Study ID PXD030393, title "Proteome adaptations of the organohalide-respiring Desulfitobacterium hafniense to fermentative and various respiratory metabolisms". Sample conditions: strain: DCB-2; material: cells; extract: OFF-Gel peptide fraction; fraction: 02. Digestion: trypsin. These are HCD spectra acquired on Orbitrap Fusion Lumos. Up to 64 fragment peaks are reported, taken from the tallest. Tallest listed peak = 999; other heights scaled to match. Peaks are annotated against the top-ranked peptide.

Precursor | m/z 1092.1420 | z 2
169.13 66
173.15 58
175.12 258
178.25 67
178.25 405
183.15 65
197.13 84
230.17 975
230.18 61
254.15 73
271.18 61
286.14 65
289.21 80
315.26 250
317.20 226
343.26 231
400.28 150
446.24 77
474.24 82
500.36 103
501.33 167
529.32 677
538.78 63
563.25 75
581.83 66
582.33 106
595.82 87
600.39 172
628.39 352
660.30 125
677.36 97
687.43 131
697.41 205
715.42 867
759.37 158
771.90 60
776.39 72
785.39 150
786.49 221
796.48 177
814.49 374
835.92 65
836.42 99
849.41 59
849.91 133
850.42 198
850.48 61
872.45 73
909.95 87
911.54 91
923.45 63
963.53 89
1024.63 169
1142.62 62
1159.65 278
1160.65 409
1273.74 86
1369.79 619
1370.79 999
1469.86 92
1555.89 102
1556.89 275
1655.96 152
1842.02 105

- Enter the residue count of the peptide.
  The peptide is 19 residues long.

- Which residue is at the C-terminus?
  Arginine, symbol R.

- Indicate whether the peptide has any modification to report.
  Yes. Modification entry: a TMT 6/10/11-plex tag on the N-terminus.

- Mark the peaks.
  y1 +R 175.12, y4 +VIL 500.36, y9 963.53, y11 +PV 1159.65, y13 +PI 1369.79, y15 +SV 1555.89, b1 +[+229.1629]-I 343.26, b2 +G 400.28, b3 +E 529.32, b4 +V 628.39, b5 +S 715.42, b6 +V 814.49, b7 +P 911.54, b8 +I 1024.63, y2-NH3 271.18, y11-NH3 1142.62, b5-H2O 697.41, b6-H2O 796.48, a1 315.26, a3 501.33, a4 600.39, a5 687.43, a6 786.49, internal-VP-CO 169.13, internal-VP 197.13, internal-PVG 254.15, internal-GEV 286.14, internal-PVGGY 474.24, whole tag 230.17, y13 isotope 1370.79

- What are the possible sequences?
  [+229.1629]-IGEVSVPIPVGGYGEVILR
Assignment confidence: 0.99
Runners-up: nothing close

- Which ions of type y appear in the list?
  y1, y4, y9, y11, y13 and y15.

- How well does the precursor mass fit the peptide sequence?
  m/z calculated: 1092.1355. Resulting error: +6.0 ppm.